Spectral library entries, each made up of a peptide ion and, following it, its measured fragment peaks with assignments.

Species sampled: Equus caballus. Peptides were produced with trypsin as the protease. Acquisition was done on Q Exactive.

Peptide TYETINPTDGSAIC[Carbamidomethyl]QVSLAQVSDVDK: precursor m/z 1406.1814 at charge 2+
129.103 | 21.6 y1-H2O; 136.076 | 20.9 imm. Y; 138.055 | 29.7; 147.113 | 20.5 y1; 187.145 | 10.7 internal TI-CO;
204.087 | 24.4; 213.088 | 32.8 internal ET-H2O; 215.140 | 11.4 internal TI; 228.135 | 24.5 internal IN; 231.098 | 19.0 internal ET;
237.124 | 100.0 a2; 262.140 | 38.8 y2; 265.119 | 92.3 b2; 329.182 | 23.4 internal TIN; 361.209 | 31.0 y3;
376.152 | 23.8 b3-H2O; 394.163 | 52.2 b3; 476.236 | 23.1 y4; 477.199 | 88.3 b4-H2O; 495.209 | 50.0 b4;
563.268 | 73.6 y5; 590.283 | 28.6 b5-H2O; 642.314 | 15.0; 662.336 | 43.5 y6; 773.373 | 11.4 y7-NH3;
790.396 | 36.8 y7; 861.432 | 62.1 y8; 974.516 | 21.7 y9; 1061.549 | 88.4 y10; 1160.619 | 19.0 y11;
1448.704 | 41.8 y13; 2090.999 | 20.3
Assignment confidence: 0.99

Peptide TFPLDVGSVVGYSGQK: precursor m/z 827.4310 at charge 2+
110.072 | 8.4; 120.081 | 52.8 imm. F; 129.103 | 28.1 y1-H2O; 130.066 | 15.3; 136.076 | 70.1 imm. Y;
147.113 | 23.9 y1; 159.092 | 45.6; 183.150 | 68.7 internal PL-CO; 211.145 | 30.3 internal PL; 221.129 | 80.3 a2;
249.124 | 16.4 b2; 274.119 | 28.9; 299.140 | 25.4; 326.172 | 100.0 internal PLD; 397.245 | 25.4;
419.226 | 25.3 y4; 425.240 | 16.8 internal PLDV; 639.311 | 45.7 y6; 738.380 | 27.4 y7; 837.447 | 14.8 y8;
924.477 | 16.8 y9; 981.502 | 60.2 y10; 1195.597 | 36.0 y12
Assignment confidence: 0.99

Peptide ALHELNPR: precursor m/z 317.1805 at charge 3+
101.072 | 5.5; 102.056 | 20.8 imm. E; 107.050 | 10.7; 110.072 | 91.5 imm. H; 112.088 | 8.8 imm. R-NH3;
114.092 | 5.1; 115.087 | 5.1; 116.071 | 7.4; 120.081 | 15.5; 129.066 | 7.1;
129.103 | 30.2; 130.087 | 13.8; 136.076 | 16.8; 136.590 | 17.3 y2(2+); 140.082 | 10.4;
143.118 | 4.6; 147.113 | 20.1; 155.082 | 4.4; 157.134 | 11.3 a2; 158.093 | 16.1 y1-NH3;
166.062 | 10.2; 173.129 | 4.7; 175.119 | 83.6 y1; 176.585 | 38.8; 197.129 | 5.0;
199.181 | 7.8; 204.135 | 5.6; 215.140 | 4.4; 223.156 | 4.7 internal LH-CO; 234.124 | 9.6;
239.114 | 9.9 internal HE-CO; 249.099 | 6.5 internal HE-H2O; 251.151 | 28.3 internal LH; 254.162 | 7.6 y2-H2O; 255.146 | 20.5 y2-NH3;
265.153 | 8.0; 267.109 | 16.0 internal HE; 268.664 | 19.4; 272.172 | 100.0 y2; 299.063 | 4.3;
304.178 | 9.9 b3-H2O; 322.188 | 24.9 b3; 362.183 | 7.3 internal LHE-H2O; 365.194 | 11.4; 369.189 | 5.3 y3-NH3;
380.194 | 12.4 internal LHE; 383.206 | 13.2 y6(2+); 386.215 | 9.8 y3; 390.251 | 4.7; 397.185 | 8.4;
405.208 | 14.5; 423.236 | 6.3 a4; 433.220 | 5.9 b4-H2O; 451.231 | 19.8 b4; 451.476 | 5.0;
499.299 | 6.9 y4; 518.294 | 8.8; 564.315 | 4.8 b5; 628.343 | 12.7 y5
Assignment confidence: 0.99

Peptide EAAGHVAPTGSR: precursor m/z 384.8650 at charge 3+
102.056 | 33.8 a1; 110.072 | 100.0 imm. H; 112.087 | 16.3 imm. R-NH3; 129.103 | 29.9; 155.082 | 72.5;
158.092 | 18.0 y1-NH3; 167.093 | 17.9 internal GH-CO; 171.113 | 10.4 internal VA; 173.092 | 26.4 a2; 175.119 | 40.3 y1;
183.077 | 22.3 b2-H2O; 195.088 | 28.9 internal GH; 225.043 | 50.0; 239.096 | 33.2; 259.140 | 17.0 y5(2+);
266.125 | 37.4 internal AGH; 294.157 | 11.0 internal GHV; 319.173 | 55.2 y3; 337.198 | 20.3; 365.194 | 17.6 internal AGHV;
420.198 | 21.9; 420.223 | 51.6 y4; 430.204 | 10.9; 448.196 | 76.6 b5-H2O; 449.942 | 19.7;
499.263 | 21.8 y5-H2O; 517.273 | 60.2 y5; 519.268 | 28.8; 547.264 | 56.7 b6-H2O; 588.311 | 23.8 y6;
618.300 | 10.7 b7-H2O; 687.378 | 23.6 y7
Assignment confidence: 0.99

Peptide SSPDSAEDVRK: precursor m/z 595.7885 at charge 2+
147.077 | 34.1 a2; 167.056 | 28.9; 175.072 | 25.8 b2; 185.092 | 34.0; 213.087 | 56.5;
239.096 | 62.4; 240.096 | 25.0; 241.092 | 27.5; 285.010 | 76.4; 287.007 | 54.6;
299.062 | 52.6; 300.119 | 26.1 internal SPD; 301.059 | 34.4; 303.021 | 21.9; 305.018 | 12.7;
355.070 | 61.5; 357.068 | 100.0; 402.284 | 54.8 y3; 420.993 | 26.8; 450.286 | 27.3;
499.749 | 23.5 y9-H2O(2+); 508.755 | 75.0 y9(2+); 646.353 | 27.1 y5; 717.389 | 25.7 y6; 804.421 | 66.1 y7;
919.447 | 53.4 y8; 1016.502 | 26.5 y9
Assignment confidence: 0.99